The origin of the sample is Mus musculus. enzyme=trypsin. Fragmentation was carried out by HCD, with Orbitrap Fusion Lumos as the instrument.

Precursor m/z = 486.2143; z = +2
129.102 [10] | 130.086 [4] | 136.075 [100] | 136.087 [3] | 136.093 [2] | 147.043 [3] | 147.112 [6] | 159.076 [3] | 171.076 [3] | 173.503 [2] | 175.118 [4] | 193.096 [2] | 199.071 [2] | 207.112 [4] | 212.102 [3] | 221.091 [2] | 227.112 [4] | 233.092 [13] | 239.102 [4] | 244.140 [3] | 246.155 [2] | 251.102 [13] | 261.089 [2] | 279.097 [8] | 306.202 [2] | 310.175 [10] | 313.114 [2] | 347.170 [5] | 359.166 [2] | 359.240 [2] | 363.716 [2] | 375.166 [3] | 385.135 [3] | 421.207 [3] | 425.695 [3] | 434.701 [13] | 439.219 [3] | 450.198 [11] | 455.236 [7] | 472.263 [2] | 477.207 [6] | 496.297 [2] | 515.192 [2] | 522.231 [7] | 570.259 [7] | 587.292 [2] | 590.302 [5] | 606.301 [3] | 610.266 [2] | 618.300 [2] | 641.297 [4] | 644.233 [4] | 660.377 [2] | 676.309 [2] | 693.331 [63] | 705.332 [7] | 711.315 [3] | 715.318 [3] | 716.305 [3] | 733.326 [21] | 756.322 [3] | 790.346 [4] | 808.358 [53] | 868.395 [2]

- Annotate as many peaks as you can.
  [(239.102, "y2 +YG"), (450.198, "y5 +PGG"), (606.301, "y6 +R"), (693.331, "y7 +S"), (347.170, "y7(2+)"), (808.358, "y8 +D"), (279.097, "b2 +YD"), (522.231, "b4 +SR"), (676.309, "b6 +PG"), (733.326, "b7 +G"), (221.091, "y2-H2O"), (790.346, "y8-H2O"), (261.089, "b2-H2O"), (715.318, "b7-H2O"), (716.305, "b7-NH3"), (251.102, "a2"), (705.332, "a7"), (477.207, "p-H2O(2+)"), (212.102, "int. PGG"), (244.140, "int. SR"), (359.166, "int. DSR"), (375.166, "int. PGGY"), (136.075, "imm(Y)")]

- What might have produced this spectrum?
    YDSRPGGYG (prob. 99%)

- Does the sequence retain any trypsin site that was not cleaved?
  Missed cleavages: none.

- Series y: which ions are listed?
  y2, y5, y6, y7 and y8.